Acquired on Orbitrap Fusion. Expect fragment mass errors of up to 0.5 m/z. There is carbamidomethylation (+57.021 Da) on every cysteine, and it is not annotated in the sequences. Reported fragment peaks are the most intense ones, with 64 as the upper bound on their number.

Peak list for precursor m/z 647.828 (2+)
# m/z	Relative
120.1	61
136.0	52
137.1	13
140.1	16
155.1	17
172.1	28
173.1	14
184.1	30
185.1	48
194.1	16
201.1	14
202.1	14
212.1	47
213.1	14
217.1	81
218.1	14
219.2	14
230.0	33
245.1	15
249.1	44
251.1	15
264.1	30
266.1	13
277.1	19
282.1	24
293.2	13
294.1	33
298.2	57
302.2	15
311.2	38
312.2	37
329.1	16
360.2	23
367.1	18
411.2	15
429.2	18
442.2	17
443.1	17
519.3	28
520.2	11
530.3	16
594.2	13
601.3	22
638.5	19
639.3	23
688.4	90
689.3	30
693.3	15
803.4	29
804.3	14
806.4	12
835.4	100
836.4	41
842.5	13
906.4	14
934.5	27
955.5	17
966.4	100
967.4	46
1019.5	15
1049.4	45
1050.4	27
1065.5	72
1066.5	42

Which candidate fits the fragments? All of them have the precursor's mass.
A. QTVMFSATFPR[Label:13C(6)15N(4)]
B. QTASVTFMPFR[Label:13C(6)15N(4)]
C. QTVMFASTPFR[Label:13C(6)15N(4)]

Chosen: A (QTVMFSATFPR[Label:13C(6)15N(4)]).

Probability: 99%
Fragment annotation:
- imm(F), 120.1
- y1, 185.1
- a2, 202.1
- b2-H2O, 212.1
- b2, 230.0
- y2-H2O, 264.1
- y2, 282.1
- b3-H2O, 311.2
- b3, 329.1
- y3-H2O, 411.2
- y3, 429.2
- b4-H2O, 442.2
- y4, 530.3
- y5, 601.3
- y6, 688.4
- y6 13C, 689.3
- y7, 835.4
- y7 13C, 836.4
- y8, 966.4
- y8 13C, 967.4
- y9, 1065.5
- y9 13C, 1066.5